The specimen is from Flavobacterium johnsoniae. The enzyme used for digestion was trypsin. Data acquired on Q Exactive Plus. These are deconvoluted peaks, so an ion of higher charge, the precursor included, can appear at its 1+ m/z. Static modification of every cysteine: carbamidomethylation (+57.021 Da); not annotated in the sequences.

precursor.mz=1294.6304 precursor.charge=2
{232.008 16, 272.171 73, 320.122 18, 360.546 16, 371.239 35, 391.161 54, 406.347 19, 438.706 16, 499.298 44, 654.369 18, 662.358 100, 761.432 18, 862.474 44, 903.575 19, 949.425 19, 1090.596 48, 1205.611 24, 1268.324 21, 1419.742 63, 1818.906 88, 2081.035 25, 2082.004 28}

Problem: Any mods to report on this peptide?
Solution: No.

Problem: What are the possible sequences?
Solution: SYSAVDFGNDLTLDDITVYQVPR
Probability: 99%
Other candidates: -

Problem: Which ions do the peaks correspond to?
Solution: 272.171 = y2 | 320.122 = b3-H2O | 371.239 = y3 | 391.161 = b4-H2O | 499.298 = y4 | 662.358 = y5 | 761.432 = y6 | 862.474 = y7 | 1090.596 = y9 | 1205.611 = y10 | 1419.742 = y12 | 1818.906 = y16 | 2081.035 = y18

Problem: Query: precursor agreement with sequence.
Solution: The calculated value is m/z 1294.6294, and the resulting error is +0.8 ppm.

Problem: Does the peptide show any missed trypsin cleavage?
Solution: Zero.

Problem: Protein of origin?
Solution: SprB (sprB, A1E5U5), residues 867 to 889.

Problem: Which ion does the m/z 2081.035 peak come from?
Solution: You are looking at y18 at m/z 2081.035, which corresponds to the last 18 residues (DFGNDLTLDDITVYQVPR), charge 1+.